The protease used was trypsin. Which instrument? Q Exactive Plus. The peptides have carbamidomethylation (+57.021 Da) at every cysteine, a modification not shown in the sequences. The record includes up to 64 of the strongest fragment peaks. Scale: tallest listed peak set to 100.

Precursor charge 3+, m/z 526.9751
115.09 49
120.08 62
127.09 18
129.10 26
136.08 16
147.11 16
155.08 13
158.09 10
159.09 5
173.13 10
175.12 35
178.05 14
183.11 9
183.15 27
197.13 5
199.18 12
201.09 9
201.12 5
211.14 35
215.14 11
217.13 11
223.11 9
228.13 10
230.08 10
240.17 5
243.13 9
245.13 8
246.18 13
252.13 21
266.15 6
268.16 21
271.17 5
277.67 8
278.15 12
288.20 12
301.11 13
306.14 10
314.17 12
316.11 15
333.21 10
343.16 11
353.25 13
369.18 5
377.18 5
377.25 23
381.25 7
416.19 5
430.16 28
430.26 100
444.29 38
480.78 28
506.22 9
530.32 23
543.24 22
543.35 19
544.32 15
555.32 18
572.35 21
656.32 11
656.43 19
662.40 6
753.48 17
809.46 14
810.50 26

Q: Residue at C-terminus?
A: It is lysine (K).

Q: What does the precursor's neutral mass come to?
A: First m/z − 1.00728, then × 3: 1577.903 Da.

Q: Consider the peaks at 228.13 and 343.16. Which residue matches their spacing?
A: A difference of 115.03 is observed; it matches aspartate (D), residue mass 115.03.

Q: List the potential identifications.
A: INDAEILGPLIPSVK
Conf.: almost certain, 99%
Could also be: -

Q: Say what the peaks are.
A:
- y4, 430.26
- int(NDAE), 430.16
- y1-H2O, 129.10
- y8, 810.50
- y7^2, 377.25
- b5, 543.24
- int(LGP), 268.16
- y6, 656.43
- y5, 543.35
- y7, 753.48
- y1, 147.11
- int(DAE), 316.11
- int(NDA), 301.11
- y2, 246.18
- int(AEI), 314.17
- b3, 343.16
- b6, 656.32
- b2, 228.13
- y3, 333.21
- int(ILGP), 381.25

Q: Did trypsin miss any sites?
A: None were missed.

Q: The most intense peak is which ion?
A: The m/z 430.26 peak is y4, meaning the last 4 residues (PSVK), charge 1+.

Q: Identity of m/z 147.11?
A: It is y1 at m/z 147.11: the last residue (K), charge 1+.

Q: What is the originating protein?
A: Coatomer subunit beta (COPbeta, B7FZV8), residues 149 to 163.